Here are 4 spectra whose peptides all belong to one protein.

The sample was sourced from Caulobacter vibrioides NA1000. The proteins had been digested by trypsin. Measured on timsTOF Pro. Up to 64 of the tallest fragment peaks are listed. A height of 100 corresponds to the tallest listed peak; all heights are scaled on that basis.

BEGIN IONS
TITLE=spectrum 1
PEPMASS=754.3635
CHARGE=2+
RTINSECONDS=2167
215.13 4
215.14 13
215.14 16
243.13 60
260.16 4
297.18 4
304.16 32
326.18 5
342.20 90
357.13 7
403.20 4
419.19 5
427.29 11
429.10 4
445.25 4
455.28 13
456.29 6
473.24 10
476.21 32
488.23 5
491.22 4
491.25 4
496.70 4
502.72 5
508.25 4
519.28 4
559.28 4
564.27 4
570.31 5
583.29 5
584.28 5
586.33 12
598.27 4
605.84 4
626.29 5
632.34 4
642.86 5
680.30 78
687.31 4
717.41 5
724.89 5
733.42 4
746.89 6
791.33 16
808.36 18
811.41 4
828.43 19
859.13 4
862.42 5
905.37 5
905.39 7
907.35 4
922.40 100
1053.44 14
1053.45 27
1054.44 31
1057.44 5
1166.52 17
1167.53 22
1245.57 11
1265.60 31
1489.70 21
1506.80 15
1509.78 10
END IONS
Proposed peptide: IEVLMNQGFGDER (confidence 99%)
Peak assignments:
* 922.40 = y8
* 342.20 = b3
* 680.30 = y6
* 243.13 = b2
* 304.16 = y2
* 476.21 = y4
* 1265.60 = y11
* 1167.53 = y10 M+1
* 828.43 = b7
* 808.36 = y7
* 1166.52 = y10
* 215.14 = a2
* 791.33 = y7-NH3
* 1053.44 = y9
* 455.28 = b4
* 586.33 = b5
* 427.29 = a4
* 473.24 = EVLM internal
* 419.19 = y3
* 905.37 = y8-NH3
* 811.41 = b7-NH3

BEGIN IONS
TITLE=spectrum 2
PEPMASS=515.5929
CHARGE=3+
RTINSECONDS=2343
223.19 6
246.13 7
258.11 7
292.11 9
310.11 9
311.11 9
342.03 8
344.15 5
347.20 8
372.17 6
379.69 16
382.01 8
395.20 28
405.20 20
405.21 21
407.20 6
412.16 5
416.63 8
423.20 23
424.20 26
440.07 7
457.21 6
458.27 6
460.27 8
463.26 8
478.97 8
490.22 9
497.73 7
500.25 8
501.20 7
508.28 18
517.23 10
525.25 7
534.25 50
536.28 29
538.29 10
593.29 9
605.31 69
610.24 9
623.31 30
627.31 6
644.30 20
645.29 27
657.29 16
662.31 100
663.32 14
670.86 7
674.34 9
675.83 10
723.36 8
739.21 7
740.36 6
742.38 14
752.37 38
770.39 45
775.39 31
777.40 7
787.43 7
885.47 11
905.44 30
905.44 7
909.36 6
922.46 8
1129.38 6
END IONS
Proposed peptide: HGDIISFLQETER (confidence 99%)
Peak assignments:
* 662.31 = y5
* 605.31 = b6-H2O
* 534.25 = y4
* 770.39 = b7
* 752.37 = b7-H2O
* 775.39 = y6
* 623.31 = b6
* 905.44 = y7-NH3
* 536.28 = b5
* 395.20 = a4
* 645.29 = y5-NH3
* 423.20 = b4
* 405.21 = y3
* 644.30 = y5-H2O
* 379.69 = y6-NH3++
* 517.23 = y4-NH3
* 310.11 = b3
* 292.11 = b3-H2O
* 922.46 = y7
* 258.11 = QE internal

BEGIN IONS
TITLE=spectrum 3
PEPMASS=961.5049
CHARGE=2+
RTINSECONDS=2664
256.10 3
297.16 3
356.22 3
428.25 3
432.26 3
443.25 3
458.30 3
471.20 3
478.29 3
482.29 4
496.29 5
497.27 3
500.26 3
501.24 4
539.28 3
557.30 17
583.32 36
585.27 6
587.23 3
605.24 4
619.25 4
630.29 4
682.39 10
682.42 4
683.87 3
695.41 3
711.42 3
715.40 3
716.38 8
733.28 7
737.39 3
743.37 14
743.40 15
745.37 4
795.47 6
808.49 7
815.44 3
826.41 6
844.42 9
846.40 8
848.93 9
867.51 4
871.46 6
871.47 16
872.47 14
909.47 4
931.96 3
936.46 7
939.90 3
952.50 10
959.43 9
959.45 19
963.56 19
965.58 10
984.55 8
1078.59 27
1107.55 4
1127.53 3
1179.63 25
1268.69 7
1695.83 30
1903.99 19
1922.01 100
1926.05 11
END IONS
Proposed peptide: LIESGGWTDPALVSQVLH (confidence 99%)
Peak assignments:
* 583.32 = y5
* 1695.83 = y16
* 1078.59 = y10
* 1179.63 = y11
* 963.56 = y9
* 959.45 = b9
* 557.30 = b6
* 743.37 = b7
* 682.39 = y6
* 952.50 = prec-H2O++
* 844.42 = b8
* 795.47 = y7
* 826.41 = b8-H2O
* 496.29 = y4
* 482.29 = y9++
* 428.25 = LVSQ internal
* 500.26 = b5
* 443.25 = b4
* 356.22 = b3
* 539.28 = b6-H2O
* 1127.53 = b11
Further peaks fit a co-eluting peptide: AFLDFGGQVIGAPDVTGVR, 2+, precursor 960.01. Ions: y4 432.26, y7 743.40, y9 871.46, y10 984.55, y13 1268.69

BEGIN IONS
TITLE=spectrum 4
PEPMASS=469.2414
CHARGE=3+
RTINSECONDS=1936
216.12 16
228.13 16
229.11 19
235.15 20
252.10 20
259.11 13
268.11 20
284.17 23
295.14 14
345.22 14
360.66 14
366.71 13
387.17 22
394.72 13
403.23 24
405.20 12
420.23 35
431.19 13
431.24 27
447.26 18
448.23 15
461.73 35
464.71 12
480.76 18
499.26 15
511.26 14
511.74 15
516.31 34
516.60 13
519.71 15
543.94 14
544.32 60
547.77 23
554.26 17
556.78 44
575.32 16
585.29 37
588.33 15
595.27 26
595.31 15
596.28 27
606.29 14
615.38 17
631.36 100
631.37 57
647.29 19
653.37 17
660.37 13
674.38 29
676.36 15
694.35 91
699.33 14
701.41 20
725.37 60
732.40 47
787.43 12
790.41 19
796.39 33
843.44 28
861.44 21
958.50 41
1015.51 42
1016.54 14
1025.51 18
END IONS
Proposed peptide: YLNGPETSLFHK (confidence 99%)
Peak assignments:
* 631.36 = y5
* 544.32 = y4
* 732.40 = y6
* 556.78 = y10-NH3++
* 1015.51 = y9
* 958.50 = y8
* 843.44 = y7-H2O
* 431.24 = y3
* 284.17 = y2
* 861.44 = y7
* 216.12 = y3++
* 499.26 = y9-H2O++
* 366.71 = y6++
* 431.19 = b4-NH3

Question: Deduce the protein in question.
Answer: DNA primase (dnaG, A0A0H3CCD7).

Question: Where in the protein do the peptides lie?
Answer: HGDIISFLQETER (65-77), YLNGPETSLFHK (228-239), IEVLMNQGFGDER (500-512), LIESGGWTDPALVSQVLH (626-643).

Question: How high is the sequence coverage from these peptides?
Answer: Sequence coverage: 56/643 residues, 9%.